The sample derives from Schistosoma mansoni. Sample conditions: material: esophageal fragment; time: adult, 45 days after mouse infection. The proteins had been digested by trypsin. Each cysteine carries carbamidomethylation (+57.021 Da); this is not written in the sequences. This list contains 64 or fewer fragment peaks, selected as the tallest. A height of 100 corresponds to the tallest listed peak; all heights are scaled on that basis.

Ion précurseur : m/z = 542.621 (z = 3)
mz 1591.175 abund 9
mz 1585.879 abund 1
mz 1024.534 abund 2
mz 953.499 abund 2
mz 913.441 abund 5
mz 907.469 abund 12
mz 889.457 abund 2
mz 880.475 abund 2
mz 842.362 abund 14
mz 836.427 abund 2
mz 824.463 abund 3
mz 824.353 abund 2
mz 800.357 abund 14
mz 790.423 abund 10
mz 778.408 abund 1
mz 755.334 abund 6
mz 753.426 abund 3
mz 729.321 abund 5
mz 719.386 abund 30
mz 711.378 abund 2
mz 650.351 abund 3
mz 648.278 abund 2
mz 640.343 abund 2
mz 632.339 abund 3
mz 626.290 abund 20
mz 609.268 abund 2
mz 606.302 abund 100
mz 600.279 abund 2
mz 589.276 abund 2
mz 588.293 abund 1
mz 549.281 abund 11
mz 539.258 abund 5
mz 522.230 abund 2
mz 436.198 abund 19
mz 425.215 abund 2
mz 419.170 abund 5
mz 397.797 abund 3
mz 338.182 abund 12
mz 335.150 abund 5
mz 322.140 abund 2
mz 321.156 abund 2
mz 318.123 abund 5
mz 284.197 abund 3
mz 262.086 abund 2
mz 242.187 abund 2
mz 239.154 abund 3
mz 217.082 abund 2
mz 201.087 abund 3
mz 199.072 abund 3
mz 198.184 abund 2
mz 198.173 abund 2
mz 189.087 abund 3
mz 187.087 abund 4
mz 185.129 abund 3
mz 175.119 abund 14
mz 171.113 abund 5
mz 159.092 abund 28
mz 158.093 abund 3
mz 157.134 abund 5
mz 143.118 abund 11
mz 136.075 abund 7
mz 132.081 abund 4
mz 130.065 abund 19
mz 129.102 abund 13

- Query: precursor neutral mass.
  1624.841 Da, i.e. (m/z − 1.00728) × 3.

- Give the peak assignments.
  y1 +R = 175.119, y2 +C = 335.150, y3 +T = 436.198, y4 +L = 549.281, y5 +G = 606.302, y6 +I = 719.386, y7 +A = 790.423, b2 +LK = 242.187, b6 = 650.351, b7 +W = 836.427, b8 +A = 907.469, y1-17 = 158.093, y2-17 = 318.123, y3-17 = 419.170, y5-18 = 588.293, y5-17 = 589.276, b6-18 = 632.339, b8-18 = 889.457, IG-28 internal = 143.118, AI-28 internal = 157.134, IG internal = 171.113, AI internal = 185.129, TS internal = 189.087, TC internal = 262.086, IGL internal = 284.197, GYT internal = 322.140, immonium Y = 136.075, immonium W = 159.092

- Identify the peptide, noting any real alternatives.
  LKGYTSWAIGLTCR, 0.98
Probable co-eluting peptide: RKEPELWAEALSESNSYR (4+, m/z 542.02): y2 = 338.182, y3 = 425.215, y4 = 539.258, y5 = 626.290, b5 = 640.343, b6 = 753.426, y6 = 755.334, y7 = 842.362